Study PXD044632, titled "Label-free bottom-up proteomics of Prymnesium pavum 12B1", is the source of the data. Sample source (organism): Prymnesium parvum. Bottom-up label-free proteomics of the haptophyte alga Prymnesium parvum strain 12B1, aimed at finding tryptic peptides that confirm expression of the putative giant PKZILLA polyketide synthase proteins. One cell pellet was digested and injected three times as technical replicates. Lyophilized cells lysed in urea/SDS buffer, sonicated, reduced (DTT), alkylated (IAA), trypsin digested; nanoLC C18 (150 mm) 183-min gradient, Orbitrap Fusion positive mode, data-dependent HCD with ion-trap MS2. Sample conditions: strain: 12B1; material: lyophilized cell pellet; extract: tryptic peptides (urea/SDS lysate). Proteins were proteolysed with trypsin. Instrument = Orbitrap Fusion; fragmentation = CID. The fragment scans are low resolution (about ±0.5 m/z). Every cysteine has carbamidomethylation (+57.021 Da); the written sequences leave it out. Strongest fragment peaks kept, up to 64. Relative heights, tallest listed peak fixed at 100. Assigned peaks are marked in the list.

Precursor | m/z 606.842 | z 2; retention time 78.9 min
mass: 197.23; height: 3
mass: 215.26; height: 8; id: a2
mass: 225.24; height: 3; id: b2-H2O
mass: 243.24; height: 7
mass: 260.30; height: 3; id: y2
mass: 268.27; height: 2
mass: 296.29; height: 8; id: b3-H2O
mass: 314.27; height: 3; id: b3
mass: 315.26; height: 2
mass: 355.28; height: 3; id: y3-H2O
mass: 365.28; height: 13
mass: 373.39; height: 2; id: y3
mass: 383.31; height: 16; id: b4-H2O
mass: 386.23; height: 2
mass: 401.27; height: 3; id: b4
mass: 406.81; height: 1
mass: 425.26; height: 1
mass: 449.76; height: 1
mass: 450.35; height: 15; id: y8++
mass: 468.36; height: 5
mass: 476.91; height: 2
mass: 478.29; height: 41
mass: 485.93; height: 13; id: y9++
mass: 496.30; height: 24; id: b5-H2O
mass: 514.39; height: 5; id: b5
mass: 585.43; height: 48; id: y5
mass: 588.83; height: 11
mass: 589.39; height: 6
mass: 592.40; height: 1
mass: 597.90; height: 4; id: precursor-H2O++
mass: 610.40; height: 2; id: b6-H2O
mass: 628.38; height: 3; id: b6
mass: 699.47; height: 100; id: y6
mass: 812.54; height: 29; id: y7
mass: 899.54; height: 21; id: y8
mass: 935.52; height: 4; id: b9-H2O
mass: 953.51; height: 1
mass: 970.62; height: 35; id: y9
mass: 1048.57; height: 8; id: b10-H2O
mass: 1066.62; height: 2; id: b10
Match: EIASINPDLIK
Confidence in the match: 0.99
Lower-ranked matches: none found
Mods: none
Formula: C54H93N13O18
Theoretical neutral mass: 1211.6762 Da